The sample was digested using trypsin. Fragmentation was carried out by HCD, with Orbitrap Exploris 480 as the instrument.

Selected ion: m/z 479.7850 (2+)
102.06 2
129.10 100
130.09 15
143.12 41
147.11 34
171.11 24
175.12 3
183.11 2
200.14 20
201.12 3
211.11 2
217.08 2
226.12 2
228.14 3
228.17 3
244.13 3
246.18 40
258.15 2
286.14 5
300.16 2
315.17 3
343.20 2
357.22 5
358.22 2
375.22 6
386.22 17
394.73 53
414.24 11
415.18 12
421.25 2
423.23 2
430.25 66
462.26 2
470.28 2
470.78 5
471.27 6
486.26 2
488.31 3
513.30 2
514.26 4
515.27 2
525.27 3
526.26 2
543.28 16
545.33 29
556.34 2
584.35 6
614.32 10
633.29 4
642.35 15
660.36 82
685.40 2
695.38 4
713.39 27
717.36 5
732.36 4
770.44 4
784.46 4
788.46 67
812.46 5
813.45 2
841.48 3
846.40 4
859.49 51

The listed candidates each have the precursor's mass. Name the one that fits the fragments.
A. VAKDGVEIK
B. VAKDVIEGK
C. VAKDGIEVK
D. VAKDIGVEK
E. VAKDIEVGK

C, VAKDGIEVK.

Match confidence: near certain
Assigned peaks:
E immonium	102.06
y1-18	129.10
y1-17	130.09
a2	143.12
y1	147.11
b2	171.11
internal AK	200.14
y2-18	228.17
internal KD	244.13
y2	246.18
internal DGI	286.14
internal GIE	300.16
internal AKD	315.17
y3	375.22
y7-17^2+	386.22
y7^2+	394.73
b4	414.24
internal DGIE	415.18
y8-18^2+	421.25
y8^2+	430.25
p-18^2+	470.78
p-17^2+	471.27
y4	488.31
y5	545.33
a6	556.34
b6	584.35
y6-18	642.35
y6	660.36
a7	685.40
b7-18	695.38
b7	713.39
y7-18	770.44
a8	784.46
y7	788.46
b8	812.46
y8-18	841.48
y8	859.49